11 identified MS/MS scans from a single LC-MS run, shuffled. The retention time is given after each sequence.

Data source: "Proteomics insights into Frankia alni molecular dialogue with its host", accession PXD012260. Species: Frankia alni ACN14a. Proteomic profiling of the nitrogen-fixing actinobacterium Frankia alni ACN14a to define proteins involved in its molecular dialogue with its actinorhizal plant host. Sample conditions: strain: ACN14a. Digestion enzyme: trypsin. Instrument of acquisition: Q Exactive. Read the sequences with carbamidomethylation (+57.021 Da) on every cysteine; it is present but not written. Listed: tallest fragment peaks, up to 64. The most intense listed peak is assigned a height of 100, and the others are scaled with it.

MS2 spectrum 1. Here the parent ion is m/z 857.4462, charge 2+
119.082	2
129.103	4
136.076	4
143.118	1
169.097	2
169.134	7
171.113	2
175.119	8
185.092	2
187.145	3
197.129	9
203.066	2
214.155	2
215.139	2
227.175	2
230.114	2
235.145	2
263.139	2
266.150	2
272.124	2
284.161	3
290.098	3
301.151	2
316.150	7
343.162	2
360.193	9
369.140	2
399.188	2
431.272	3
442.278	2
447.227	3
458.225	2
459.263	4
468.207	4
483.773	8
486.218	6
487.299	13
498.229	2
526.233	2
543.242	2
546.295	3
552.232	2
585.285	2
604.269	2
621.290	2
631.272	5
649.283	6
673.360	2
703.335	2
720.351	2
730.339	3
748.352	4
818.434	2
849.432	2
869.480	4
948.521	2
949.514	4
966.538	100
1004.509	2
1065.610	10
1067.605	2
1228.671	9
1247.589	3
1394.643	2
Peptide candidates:
  SDSPVYVPPVADAGLAR	99%
Ion assignments: y10 (966.538), y5 (487.299), y11 (1065.610), y12 (1228.671), internal PVY (360.193), internal PV (197.129), y1 (175.119), y10++ (483.773), internal PV-CO (169.134), b6 (649.283), b5 (486.218), b6-H2O (631.272), y9 (869.480), b7 (748.352), b5-H2O (468.207), imm(Y) (136.076), y10-NH3 (949.514), internal PVYV (459.263), internal SPV (284.161), b7-H2O (730.339), internal SPVY (447.227), b3 (290.098), internal VA (171.113), y10-H2O (948.521), y7 (673.360), internal SP (185.092), a6 (621.290), a5 (458.225), internal VY (263.139), internal VY-CO (235.145), internal SPV-H2O (266.150), b4-H2O (369.140), b2 (203.066), a7 (720.351), internal DSPV (399.188), internal VA-CO (143.118)
RT: 50.6 min

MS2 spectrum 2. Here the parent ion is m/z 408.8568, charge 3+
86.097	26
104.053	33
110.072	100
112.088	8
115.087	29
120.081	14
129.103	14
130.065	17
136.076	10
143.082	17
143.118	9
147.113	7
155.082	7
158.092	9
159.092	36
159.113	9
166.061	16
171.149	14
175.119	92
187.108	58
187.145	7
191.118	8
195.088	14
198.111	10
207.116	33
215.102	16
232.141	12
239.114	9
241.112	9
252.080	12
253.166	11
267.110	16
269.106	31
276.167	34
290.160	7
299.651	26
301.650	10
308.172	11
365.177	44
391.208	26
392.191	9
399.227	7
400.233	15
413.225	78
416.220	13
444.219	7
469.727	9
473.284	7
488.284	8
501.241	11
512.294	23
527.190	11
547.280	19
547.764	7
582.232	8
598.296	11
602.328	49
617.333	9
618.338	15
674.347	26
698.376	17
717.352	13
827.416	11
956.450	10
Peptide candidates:
  MHEEWVHTR	99%
Ion assignments: imm(H) (110.072), y1 (175.119), y3 (413.225), y8+++ (365.177), imm(W) (159.092), y2 (276.167), imm(M) (104.053), y3++ (207.116), b2 (269.106), y4 (512.294), y5 (698.376), internal HE (267.110), y6 (827.416), b4 (527.190), y7 (956.450), y3-H2O++ (198.111), y7-H2O++ (469.727), y1-NH3 (158.092), a2 (241.112), internal HT (239.114), internal HEEW (582.232), imm(R-NH3) (112.088)
RT: 17.6 min

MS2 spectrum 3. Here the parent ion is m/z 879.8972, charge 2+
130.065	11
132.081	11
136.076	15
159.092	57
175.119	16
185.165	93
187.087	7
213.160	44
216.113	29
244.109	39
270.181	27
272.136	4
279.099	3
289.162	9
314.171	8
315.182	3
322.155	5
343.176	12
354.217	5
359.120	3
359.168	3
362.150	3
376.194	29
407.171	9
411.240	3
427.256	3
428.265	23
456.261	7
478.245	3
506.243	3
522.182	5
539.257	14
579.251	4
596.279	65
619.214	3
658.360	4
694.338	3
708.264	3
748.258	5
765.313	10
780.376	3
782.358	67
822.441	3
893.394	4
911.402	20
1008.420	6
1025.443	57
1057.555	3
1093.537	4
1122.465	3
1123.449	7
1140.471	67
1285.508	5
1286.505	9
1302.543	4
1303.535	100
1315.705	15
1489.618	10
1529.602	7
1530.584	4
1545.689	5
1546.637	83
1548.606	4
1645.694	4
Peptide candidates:
  IVGWYDNEWGYSNR	99%
Ion assignments: y10 (1303.535), a2 (185.165), y12 (1546.637), y9 (1140.471), y6 (782.358), y5 (596.279), y8 (1025.443), imm(W) (159.092), b2 (213.160), internal GW (244.109), y3 (376.194), internal GW-CO (216.113), b3 (270.181), a4 (428.265), y7 (911.402), y1 (175.119), imm(Y) (136.076), y4 (539.257), internal VGW (343.176), y11 (1489.618), y12-NH3++ (765.313), internal GWY (407.171), y2 (289.162), y10-NH3 (1286.505), b4 (456.261), y9-NH3 (1123.449), y12-NH3 (1529.602), y8-NH3 (1008.420), internal YDNE (522.182), y7-H2O (893.394), y5-NH3 (579.251), y2-NH3 (272.136), y13 (1645.694), internal VGWY (506.243), y3-NH3 (359.168), y9-H2O (1122.465), internal DNE (359.120), internal YD (279.099)
RT: 53.0 min

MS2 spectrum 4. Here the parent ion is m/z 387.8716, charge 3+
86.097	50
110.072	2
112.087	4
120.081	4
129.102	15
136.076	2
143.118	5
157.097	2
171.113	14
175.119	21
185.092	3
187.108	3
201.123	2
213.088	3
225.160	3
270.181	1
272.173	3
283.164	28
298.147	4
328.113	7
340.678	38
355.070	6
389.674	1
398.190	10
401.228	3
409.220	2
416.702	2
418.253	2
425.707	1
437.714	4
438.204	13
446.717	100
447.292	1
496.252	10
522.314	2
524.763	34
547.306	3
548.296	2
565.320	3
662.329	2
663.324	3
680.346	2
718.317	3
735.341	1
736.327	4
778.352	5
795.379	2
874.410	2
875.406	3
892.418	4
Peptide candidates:
  LGVPDDFSRR	99%
Ion assignments: y7++ (446.717), imm(L/I) (86.097), y5++ (340.678), y9++ (524.763), y4++ (283.164), y1 (175.119), internal GV-CO (129.102), b2 (171.113), y7-NH3++ (438.204), y6++ (398.190), y8++ (496.252), internal PDD (328.113), a2 (143.118), y6-NH3 (778.352), imm(R-NH3) (112.087), imm(F) (120.081), y7+++ (298.147), y7-H2O++ (437.714), internal PD-CO (185.092), internal PD (213.088), y3-NH3 (401.228), y5-NH3 (663.324), y4 (565.320), internal PDDFSR (718.317), y7-NH3 (875.406), y4-H2O (547.306), internal GV (157.097), y4-NH3 (548.296), y5 (680.346), y7-H2O (874.410), y3 (418.253), y6 (795.379), y6-NH3++ (389.674), b3 (270.181)
RT: 31.5 min

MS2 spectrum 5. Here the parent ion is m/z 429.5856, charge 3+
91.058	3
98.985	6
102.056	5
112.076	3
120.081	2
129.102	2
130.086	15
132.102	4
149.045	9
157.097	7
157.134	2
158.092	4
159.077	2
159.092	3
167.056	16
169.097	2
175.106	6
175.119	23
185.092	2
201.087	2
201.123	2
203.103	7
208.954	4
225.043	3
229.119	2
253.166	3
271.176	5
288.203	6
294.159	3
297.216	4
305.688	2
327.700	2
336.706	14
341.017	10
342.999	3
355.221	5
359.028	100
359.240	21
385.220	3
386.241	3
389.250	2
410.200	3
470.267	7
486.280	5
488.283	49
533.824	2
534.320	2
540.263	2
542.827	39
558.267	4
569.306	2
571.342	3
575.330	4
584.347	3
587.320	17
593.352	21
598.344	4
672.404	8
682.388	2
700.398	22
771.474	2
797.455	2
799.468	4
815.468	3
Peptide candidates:
  TTLRDLVEALR	99%
Ion assignments: y4 (488.283), y9++ (542.827), y1 (175.119), b6 (700.398), y10++ (593.352), y3 (359.240), b5 (587.320), a6 (672.404), b2 (203.103), y2 (288.203), a2 (175.106), y2-NH3 (271.176), imm(E) (102.056), b7 (799.468), y1-NH3 (158.092), y10-H2O++ (584.347), b5++ (294.159), y7 (815.468), internal LRD (385.220), y7-H2O (797.455), y9-H2O++ isotope (534.320), internal DL-CO (201.123), y9-H2O++ (533.824), a7 (771.474), internal DL (229.119), b2-H2O (185.092), b5-H2O (569.306), b6-H2O (682.388), internal EA (201.087)
RT: 54.3 min

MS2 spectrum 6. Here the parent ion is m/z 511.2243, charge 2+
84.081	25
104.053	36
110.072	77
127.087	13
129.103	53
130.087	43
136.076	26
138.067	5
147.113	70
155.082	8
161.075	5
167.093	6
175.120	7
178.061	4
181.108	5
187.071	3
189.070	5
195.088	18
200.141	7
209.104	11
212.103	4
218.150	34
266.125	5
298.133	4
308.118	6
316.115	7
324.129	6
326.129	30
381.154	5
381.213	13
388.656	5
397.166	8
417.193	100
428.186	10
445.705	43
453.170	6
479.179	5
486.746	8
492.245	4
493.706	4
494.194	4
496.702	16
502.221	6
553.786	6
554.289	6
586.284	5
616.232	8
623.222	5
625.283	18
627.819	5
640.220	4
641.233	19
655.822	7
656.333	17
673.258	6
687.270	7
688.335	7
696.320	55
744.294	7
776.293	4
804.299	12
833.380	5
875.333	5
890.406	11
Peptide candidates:
  MGHADEYAK	99%
Ion assignments: y7++ (417.193), imm(H) (110.072), y1 (147.113), y6 (696.320), y1-H2O (129.103), y8++ (445.705), y1-NH3 (130.087), imm(M) (104.053), y2 (218.150), b3 (326.129), imm(Y) (136.076), imm(K-NH3) (84.081), b6 (641.233), y5 (625.283), internal GH (195.088), y3 (381.213), b7 (804.299), y8 (890.406), internal HA (209.104), b4 (397.166), internal ADE (316.115), y2-H2O (200.141), b3-H2O (308.118), internal GH-CO (167.093), internal HAD (324.129), p-H2O++ (502.221), internal HADE (453.170), internal ADEY (479.179), b8 (875.333), a2 (161.075), b6-H2O (623.222), internal GHA (266.125), internal HA-CO (181.108), internal GHAD (381.154), y7 (833.380), b2 (189.070), y4-H2O (492.245), a3 (298.133), internal AD (187.071)
RT: 9.5 min

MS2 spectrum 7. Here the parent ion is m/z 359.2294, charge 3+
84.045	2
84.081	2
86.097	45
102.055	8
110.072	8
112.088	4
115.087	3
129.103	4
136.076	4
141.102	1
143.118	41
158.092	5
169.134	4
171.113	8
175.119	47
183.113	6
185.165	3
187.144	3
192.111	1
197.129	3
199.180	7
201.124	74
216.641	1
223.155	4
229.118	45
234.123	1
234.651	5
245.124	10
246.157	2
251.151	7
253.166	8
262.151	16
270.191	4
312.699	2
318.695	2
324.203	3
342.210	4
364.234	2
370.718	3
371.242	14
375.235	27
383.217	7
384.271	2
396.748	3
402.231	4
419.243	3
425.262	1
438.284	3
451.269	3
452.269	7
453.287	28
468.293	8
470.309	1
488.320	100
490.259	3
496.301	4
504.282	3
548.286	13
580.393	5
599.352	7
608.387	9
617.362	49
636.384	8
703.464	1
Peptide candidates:
  GLLRPAPPVR	99%
Ion assignments: y1 (175.119), imm(L/I) (86.097), a2 (143.118), y8++ (453.287), y3 (371.242), b6 (608.387), b2 (171.113), y4 (468.293), y6 (636.384), y1-NH3 (158.092), a6 (580.393), y4++ (234.651), imm(R-NH3) (112.088), y7++ (396.748), internal LRPA (438.284), y4-NH3 (451.269), y6++ (318.695)
RT: 26.8 min

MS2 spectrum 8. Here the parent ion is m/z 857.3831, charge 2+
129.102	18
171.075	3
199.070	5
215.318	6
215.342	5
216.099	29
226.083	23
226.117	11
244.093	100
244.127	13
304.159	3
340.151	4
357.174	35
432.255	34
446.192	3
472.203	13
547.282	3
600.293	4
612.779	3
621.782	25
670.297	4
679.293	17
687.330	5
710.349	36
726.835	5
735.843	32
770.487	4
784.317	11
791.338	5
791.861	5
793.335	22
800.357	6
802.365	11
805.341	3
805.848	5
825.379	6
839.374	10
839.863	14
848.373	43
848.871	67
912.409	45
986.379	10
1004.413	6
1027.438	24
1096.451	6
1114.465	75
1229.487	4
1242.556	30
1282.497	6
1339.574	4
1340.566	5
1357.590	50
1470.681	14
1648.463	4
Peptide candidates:
  NEIDKSDSDYDREK	99%
Ion assignments: b2 (244.093), y9 (1114.465), p-NH3++ (848.871), y11 (1357.590), y7 (912.409), p-H2O++ (848.373), y5 (710.349), b3 (357.174), y3 (432.255), y12++ (735.843), y10 (1242.556), a2 (216.099), y10++ (621.782), y8 (1027.438), b2-H2O (226.083), y1-H2O (129.102), y11++ (679.293), y12 (1470.681), b4 (472.203), internal DK (244.127), b13++ (784.317), b7 (802.365), b9 (1004.413), y13++ (800.357), y9-H2O (1096.451), b11 (1282.497), y6 (825.379), y12-H2O++ (726.835), b6 (687.330), y11-NH3 (1340.566), y13-NH3++ (791.861), b5 (600.293), y11-H2O (1339.574), b6-NH3 (670.297), b3-NH3 (340.151), y4 (547.282), y10-H2O++ (612.779)
RT: 12.6 min

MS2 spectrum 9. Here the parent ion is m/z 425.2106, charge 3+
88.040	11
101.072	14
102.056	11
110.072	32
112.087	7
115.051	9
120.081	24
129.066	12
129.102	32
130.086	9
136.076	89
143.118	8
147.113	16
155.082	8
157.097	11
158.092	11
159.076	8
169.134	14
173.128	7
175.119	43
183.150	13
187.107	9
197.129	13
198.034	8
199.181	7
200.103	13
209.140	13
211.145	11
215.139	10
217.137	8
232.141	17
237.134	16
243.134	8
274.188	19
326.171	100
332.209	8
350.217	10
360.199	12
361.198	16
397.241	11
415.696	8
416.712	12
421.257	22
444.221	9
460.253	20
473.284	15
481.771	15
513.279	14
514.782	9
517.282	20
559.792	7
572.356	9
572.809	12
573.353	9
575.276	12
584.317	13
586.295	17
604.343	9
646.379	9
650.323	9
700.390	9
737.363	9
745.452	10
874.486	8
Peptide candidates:
  HVIAYDDGEVR	99%
Ion assignments: imm(Y) (136.076), y1 (175.119), imm(H) (110.072), b4 (421.257), y4 (460.253), y2 (274.188), b2 (237.134), a2 (209.140), b5 (584.317), y5 (575.276), imm(D) (88.040), y1-NH3 (158.092), imm(E) (102.056), b3 (350.217), b3-H2O (332.209), imm(R-NH3) (112.087)
RT: 23.9 min

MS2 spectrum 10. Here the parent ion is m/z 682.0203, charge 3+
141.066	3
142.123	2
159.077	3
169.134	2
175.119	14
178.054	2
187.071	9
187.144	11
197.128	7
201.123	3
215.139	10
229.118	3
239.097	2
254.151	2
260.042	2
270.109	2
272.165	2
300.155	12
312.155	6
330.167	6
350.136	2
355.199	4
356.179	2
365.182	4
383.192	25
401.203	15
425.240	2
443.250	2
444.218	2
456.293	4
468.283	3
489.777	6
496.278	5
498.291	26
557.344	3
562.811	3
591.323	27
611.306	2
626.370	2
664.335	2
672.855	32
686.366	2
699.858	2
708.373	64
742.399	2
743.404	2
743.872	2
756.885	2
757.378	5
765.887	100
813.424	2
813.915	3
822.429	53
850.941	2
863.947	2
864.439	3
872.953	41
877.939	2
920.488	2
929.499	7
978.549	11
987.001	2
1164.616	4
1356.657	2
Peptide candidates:
  ADLTIDAYGEPANRTPALR	99%
Ion assignments: y14++ (765.887), y13++ (708.373), y15++ (822.429), y16++ (872.953), y12++ (672.855), y11++ (591.323), y9++ (498.291), b4-H2O (383.192), b4 (401.203), y1 (175.119), b3 (300.155), y9-NH3 (978.549), internal LT-CO (187.144), internal LT (215.139), b2 (187.071), y17++ (929.499), internal LT-H2O (197.128), internal DLT-H2O (312.155), internal DLT (330.167), y9-NH3++ (489.777), y14-NH3++ (757.378), b5-H2O (496.278), y4 (456.293), y11-NH3 (1164.616), internal DL-CO (201.123), a2 (159.077), y10++ (562.811), internal DL (229.118), y15-NH3++ (813.915), y5 (557.344), y16-NH3++ (864.439), y14-H2O++ (756.885), y18++ (987.001), internal DAY (350.136), y15-H2O++ (813.424), y16-H2O++ (863.947), y12-NH3++ (664.335), y13-NH3++ (699.858), internal DLTI (443.250), b6-H2O (611.306), y17-H2O++ (920.488)
RT: 40.8 min

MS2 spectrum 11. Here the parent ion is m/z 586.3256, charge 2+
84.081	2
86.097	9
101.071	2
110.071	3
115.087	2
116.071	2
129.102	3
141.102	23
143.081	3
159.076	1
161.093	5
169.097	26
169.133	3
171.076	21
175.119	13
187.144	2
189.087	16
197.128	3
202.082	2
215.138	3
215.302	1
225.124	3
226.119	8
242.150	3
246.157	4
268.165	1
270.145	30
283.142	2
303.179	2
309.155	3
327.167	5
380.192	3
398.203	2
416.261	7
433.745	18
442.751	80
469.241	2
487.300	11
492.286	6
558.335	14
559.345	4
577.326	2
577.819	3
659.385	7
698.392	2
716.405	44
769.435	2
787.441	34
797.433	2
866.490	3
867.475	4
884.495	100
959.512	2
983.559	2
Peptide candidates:
  STVPAGTAAGIAR	99%
Ion assignments: y10 (884.495), y10++ (442.751), y8 (716.405), y9 (787.441), b3-H2O (270.145), internal PA (169.097), internal PA-CO (141.102), b2-H2O (171.076), y10-H2O++ (433.745), b2 (189.087), y6 (558.335), y1 (175.119), y5 (487.300), imm(L/I) (86.097), internal PAG (226.119), y4 (416.261), y7 (659.385), y11++ (492.286), internal PAGT (327.167), a2 (161.093), y2 (246.157), y10-NH3 (867.475), y10-H2O (866.490), internal VP (197.128), internal AA (143.081), internal AGI (242.150), internal VP-CO (169.133), y9-H2O (769.435), internal PAGTA (398.203), y8-H2O (698.392), p-H2O++ (577.326), internal AA-CO (115.087), internal PAGTAA (469.241), y11 (983.559), internal GT (159.076), internal VPA (268.165)
RT: 25.8 min